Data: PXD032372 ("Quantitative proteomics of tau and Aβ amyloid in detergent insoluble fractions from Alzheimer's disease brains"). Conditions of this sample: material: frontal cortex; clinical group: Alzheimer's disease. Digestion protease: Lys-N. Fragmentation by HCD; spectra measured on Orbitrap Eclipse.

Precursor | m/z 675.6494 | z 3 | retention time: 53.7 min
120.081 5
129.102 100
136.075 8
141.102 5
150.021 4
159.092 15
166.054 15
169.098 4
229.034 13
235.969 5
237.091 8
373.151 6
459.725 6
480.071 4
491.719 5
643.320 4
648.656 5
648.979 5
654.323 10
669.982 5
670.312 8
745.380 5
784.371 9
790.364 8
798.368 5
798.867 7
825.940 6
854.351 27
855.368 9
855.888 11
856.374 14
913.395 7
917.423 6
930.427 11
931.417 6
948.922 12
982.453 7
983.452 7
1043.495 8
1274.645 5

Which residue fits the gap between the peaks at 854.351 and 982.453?
The distance between the peaks is 128.102, which fits the residue mass of lysine (K), 128.095.

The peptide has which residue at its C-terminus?
M, methionine.

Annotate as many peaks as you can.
[(159.092, "imm W"), (166.054, "y1"), (237.091, "y2"), (373.151, "internal-WDA"), (654.323, "p-64^3"), (669.982, "p-17^3"), (670.312, "p-17^3 13C"), (790.364, "y8-64"), (798.368, "y14^2"), (798.867, "y14^2 13C"), (854.351, "y8"), (855.888, "y15^2"), (913.395, "b7-17"), (948.922, "y16^2"), (982.453, "y9"), (983.452, "y9 13C"), (1043.495, "b8")]

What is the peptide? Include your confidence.
1) KWDAWNELKGTSKEDAM[Oxidation] (99%)

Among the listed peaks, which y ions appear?
y1, y2, y8, y9, y14, y15 and y16.

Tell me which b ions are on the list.
b8.

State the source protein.
Acyl-CoA-binding protein (DBI, P07108), residues 55 to 71.

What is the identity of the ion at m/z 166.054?
At m/z 166.054: y1, corresponding to the last residue (M), charge 1+.